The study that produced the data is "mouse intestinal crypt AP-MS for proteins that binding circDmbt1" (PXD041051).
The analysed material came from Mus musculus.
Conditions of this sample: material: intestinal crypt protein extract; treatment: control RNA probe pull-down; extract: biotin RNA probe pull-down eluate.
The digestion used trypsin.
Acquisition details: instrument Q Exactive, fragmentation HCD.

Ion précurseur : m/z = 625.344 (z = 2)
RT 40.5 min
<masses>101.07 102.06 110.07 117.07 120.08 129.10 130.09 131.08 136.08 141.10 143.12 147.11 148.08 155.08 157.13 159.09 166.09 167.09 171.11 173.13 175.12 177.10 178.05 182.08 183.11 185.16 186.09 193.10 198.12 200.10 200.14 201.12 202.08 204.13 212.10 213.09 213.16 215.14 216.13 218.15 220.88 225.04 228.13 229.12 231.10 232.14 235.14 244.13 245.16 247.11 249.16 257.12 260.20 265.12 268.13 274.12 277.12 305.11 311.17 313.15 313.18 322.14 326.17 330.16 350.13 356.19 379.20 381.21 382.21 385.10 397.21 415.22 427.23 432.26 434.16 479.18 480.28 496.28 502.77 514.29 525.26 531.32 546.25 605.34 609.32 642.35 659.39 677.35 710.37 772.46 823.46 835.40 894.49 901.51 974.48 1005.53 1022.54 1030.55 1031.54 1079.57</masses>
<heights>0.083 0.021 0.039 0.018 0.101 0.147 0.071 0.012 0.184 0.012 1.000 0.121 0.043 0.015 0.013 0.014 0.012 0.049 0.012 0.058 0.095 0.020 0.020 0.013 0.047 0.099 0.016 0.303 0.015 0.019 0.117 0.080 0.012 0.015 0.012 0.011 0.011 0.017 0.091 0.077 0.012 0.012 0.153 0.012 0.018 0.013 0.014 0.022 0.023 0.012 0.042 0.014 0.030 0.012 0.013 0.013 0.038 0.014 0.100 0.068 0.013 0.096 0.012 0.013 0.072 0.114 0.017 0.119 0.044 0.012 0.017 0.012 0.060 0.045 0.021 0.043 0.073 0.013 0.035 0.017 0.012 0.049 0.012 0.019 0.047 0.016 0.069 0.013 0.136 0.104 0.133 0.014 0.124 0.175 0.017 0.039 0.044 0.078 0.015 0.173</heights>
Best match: (cam)-LGQALTEVYAK
ID confidence: 85%
PTMs: carbamidomethylation on the N-terminus; Monoisotopic mass: 1248.6714 Da; Explained intensity: 55%; Protein match: Vigilin (Hdlbp, Q8VDJ3); Location: 350-360; Order not shown by the fragments: none
What each peak is: 147.11 y(1) | 218.15 y(2) | 381.21 y(3) | 480.28 y(4) | 609.32 y(5) | 710.37 y(6) | 823.46 y(7) | 894.49 y(8) | 1079.57 y(10) | 171.11 b(1) | 228.13 b(2) | 356.19 b(3) | 427.23 b(4) | 129.10 y(1)-H2O | 130.09 y(1)-NH3 | 201.12 y(2)-NH3 | 1005.53 y(9)-NH3 | 502.77 y(9)-H2O 2+ | 143.12 a(1) | 200.14 a(2) | 186.09 internal GQ | 200.10 internal QA | 213.09 internal TE-H2O | 215.14 internal LT | 229.12 internal EV | 231.10 internal TE | 257.12 internal GQA | 330.16 internal TEV | 415.22 internal ALTE | 101.07 Imm-Q | 102.06 Imm-E | 136.08 Imm-Y